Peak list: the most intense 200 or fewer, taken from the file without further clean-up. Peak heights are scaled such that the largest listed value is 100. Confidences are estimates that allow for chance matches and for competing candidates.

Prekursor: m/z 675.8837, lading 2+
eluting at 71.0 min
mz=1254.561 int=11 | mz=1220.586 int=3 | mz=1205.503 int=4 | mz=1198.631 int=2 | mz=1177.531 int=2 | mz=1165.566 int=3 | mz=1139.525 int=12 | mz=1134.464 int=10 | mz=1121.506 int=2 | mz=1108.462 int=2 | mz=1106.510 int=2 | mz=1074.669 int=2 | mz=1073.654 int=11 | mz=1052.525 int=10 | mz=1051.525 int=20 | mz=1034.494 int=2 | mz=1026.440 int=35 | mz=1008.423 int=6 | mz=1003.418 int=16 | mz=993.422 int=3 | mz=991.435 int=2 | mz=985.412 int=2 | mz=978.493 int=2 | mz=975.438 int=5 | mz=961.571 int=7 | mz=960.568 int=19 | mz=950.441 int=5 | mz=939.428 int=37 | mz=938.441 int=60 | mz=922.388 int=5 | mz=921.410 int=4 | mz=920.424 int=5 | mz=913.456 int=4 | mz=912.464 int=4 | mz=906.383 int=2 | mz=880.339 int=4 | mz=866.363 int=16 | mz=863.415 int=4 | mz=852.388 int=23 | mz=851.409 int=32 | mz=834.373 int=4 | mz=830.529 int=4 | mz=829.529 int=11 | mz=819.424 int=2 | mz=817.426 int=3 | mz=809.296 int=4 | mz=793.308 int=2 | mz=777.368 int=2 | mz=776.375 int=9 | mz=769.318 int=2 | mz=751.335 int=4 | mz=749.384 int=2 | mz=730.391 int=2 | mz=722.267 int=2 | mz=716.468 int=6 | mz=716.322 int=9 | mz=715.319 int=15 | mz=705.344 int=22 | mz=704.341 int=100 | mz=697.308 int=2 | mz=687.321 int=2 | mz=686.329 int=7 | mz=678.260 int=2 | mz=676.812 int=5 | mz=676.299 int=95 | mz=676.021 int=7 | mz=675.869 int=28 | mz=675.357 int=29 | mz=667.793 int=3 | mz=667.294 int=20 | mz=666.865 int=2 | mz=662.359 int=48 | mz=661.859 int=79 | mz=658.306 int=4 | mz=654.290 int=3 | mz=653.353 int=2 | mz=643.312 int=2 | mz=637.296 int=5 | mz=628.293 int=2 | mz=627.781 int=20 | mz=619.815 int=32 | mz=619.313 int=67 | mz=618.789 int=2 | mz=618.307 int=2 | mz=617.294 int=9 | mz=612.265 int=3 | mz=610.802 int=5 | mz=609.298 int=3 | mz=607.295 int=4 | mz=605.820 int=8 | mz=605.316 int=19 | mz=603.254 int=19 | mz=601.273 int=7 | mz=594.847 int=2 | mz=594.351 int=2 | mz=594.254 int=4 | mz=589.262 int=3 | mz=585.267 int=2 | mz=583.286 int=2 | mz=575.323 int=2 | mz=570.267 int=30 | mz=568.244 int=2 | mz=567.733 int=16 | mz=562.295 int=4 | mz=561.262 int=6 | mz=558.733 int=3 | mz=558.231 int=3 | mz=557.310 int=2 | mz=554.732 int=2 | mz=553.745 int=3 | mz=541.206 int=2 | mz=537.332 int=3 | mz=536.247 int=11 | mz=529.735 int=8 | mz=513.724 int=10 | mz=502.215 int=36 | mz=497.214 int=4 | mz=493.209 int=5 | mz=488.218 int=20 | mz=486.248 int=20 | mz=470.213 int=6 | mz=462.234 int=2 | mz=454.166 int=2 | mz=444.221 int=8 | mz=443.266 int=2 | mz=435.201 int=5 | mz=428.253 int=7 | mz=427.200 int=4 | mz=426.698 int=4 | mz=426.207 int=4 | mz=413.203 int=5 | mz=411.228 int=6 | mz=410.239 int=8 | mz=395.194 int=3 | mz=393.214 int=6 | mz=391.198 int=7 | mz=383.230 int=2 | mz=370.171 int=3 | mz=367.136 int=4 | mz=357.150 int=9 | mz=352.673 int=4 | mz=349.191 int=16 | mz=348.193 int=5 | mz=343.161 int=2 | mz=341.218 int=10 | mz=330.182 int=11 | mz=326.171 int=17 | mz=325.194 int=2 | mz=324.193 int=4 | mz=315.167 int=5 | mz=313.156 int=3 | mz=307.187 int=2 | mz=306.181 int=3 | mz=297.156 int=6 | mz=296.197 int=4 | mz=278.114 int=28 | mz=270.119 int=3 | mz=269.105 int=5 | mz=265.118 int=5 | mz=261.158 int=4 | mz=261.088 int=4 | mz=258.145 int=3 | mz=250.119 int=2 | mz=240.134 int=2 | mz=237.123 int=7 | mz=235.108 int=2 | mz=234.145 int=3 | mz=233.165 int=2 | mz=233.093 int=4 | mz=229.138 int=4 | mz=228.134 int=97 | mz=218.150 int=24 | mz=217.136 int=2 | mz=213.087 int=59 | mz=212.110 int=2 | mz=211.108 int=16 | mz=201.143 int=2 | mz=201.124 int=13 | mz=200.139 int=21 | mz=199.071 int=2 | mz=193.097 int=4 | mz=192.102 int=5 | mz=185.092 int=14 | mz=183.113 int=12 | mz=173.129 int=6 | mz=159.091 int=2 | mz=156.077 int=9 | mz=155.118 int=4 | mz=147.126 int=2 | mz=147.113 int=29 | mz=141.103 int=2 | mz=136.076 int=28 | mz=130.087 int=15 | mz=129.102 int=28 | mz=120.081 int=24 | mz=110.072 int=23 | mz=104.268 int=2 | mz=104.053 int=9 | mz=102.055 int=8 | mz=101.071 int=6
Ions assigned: 147.113 -> y1 +K, 234.145 -> y2 +S, 348.193 -> y3 +N, 829.529 -> y7, 960.568 -> y8 +M, 1073.654 -> y9 +I, 537.332 -> y9++, 594.351 -> y10++ +N, 278.114 -> b2 +YN, 391.198 -> b3 +I, 129.102 -> y1-H2O, 130.087 -> y1-NH3, 330.182 -> y3-H2O, 443.266 -> y4-H2O, 261.088 -> b2-NH3, 250.119 -> a2, 104.053 -> immonium M, 136.076 -> immonium Y, 594.847 -> y10++ isotope, 830.529 -> y7 isotope, 961.571 -> y8 isotope
Proposed peptides:
1. YNIMLVRLNSK [probable, 90%]
Share of listed intensity explained: 11% | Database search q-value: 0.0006 | Neutral mass: 1349.753 Da | Order not fixed by the main ion series: L5-L8

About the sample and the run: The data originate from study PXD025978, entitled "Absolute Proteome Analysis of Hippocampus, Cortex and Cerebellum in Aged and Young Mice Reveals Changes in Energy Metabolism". Sample species: Mus musculus. Experimental condition: strain: C57BL/10J; extract: SDS lysate, MED FASP LysC and trypsin digest. The peptides result from digestion with trypsin. Spectra were recorded on Q Exactive HF using HCD fragmentation.